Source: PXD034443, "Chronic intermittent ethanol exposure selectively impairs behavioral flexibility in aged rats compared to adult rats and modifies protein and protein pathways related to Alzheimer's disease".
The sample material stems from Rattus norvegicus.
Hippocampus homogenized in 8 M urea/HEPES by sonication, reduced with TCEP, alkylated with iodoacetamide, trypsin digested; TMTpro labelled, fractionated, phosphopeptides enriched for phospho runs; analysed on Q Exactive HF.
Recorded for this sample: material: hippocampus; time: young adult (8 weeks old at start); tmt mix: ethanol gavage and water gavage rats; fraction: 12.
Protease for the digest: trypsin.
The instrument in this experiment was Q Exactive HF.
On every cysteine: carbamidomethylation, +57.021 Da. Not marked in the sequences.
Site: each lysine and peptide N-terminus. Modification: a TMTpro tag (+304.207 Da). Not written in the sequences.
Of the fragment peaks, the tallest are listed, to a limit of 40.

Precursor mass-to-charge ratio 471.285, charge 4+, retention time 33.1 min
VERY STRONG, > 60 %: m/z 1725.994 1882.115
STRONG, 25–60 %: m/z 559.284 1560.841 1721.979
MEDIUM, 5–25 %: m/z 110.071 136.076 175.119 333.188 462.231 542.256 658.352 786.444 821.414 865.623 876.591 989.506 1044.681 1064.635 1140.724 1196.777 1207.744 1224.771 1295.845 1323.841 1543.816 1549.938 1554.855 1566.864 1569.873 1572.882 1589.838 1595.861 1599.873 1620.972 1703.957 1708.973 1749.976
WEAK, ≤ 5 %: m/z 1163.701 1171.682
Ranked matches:
  RKPAYVPEASR	99%
Modified residues: only the fixed ones
Elemental formula: C72[13C]14H142N20[15N]4O22
Theoretical neutral mass: 1881.1082 Da
Intensity explained: 48%
Backbone bonds with an ion: 8 of 10
Source protein: Numb-like protein (Numbl, A1L1I3)
Organism: Rattus norvegicus
Order not shown by the fragments: R1-K2, P3-A4
Ions assigned: 1882.115 precursor, 559.284 y5, 1224.771 b5, 989.506 y9, 1044.681 b4-NH3, 1295.845 a6, 1549.938 b8, 1196.777 a5, 333.188 y3, 175.119 y1, 1323.841 b6, 876.591 b2-NH3, 1207.744 b5-NH3, 136.076 imm. Y, 462.231 y4, 658.352 y6, 865.623 a2, 1620.972 b9, 821.414 y7, 542.256 y5-NH3